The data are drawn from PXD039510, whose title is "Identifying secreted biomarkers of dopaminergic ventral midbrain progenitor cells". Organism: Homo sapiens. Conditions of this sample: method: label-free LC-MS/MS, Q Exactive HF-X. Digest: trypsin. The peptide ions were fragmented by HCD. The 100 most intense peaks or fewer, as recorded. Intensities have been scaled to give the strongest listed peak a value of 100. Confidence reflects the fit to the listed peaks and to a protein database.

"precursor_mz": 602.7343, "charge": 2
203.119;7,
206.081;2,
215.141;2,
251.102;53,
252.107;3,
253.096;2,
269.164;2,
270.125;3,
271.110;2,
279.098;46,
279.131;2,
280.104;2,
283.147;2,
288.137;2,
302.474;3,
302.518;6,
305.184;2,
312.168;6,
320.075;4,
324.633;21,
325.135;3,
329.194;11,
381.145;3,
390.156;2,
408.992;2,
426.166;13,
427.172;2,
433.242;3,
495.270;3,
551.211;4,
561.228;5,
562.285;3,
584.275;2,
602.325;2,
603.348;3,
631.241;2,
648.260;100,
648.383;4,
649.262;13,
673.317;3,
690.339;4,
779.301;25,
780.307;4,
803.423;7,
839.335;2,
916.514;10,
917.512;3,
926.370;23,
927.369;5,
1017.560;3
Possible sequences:
1) DYFMPC[Cysteinyl]PGR	0.90
Elemental formula: C51H73N13O15S3 | Calculated monoisotopic mass: 1203.4511 Da | Intensity explained: 77% | Backbone bonds with an ion: 5 of 8 | Protein: Hemopexin (HPX, P02790) | Organism: Homo sapiens | Residues whose order the peaks leave open: D1-Y2, P7-R9
Annotation:
251.102,a2
252.107,a2 M+1
279.098,b2
280.104,b2 M+1
312.168,y3-NH3
320.075,internal-PC[Cysteinyl]
324.633,y5²⁺
325.135,y5²⁺ M+1
329.194,y3
390.156,y6²⁺
426.166,b3
427.172,b3 M+1
551.211,y4
631.241,y5-NH3
648.260,y5
649.262,y5 M+1
779.301,y6
780.307,y6 M+1
926.370,y7
927.369,y7 M+1